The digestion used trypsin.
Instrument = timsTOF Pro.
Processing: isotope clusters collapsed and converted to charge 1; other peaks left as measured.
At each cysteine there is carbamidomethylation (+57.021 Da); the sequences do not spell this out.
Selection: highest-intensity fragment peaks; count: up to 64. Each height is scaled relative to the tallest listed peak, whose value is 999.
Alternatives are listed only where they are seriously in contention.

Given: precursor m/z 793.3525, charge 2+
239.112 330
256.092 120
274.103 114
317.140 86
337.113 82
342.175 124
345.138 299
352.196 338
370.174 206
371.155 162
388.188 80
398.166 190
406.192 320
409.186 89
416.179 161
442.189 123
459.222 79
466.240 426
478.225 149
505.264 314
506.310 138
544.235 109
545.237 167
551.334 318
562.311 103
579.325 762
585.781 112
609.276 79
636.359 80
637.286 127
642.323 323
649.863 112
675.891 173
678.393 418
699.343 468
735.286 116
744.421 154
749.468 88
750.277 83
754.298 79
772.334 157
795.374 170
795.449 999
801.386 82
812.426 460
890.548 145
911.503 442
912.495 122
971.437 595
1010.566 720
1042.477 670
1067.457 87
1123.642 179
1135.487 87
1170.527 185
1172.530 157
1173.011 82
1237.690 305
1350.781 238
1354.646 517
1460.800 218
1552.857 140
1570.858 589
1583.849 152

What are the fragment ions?
478.225 (y4), 609.276 (y5), 772.334 (y6), 971.437 (y8), 1042.477 (y9), 1170.527 (y10), 274.103 (b3), 345.138 (b4), 416.179 (b5), 544.235 (b6), 442.189 (y7-NH3^2), 256.092 (b3-H2O), 398.166 (b5-H2O)

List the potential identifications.
  GTDAAQAAQYMAMEK - 0.99

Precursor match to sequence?
The computed m/z is 793.3529; the error is therefore -0.5 ppm.

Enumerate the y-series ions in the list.
y4, y5, y6, y8, y9 and y10.

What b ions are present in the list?
b3, b4, b5 and b6.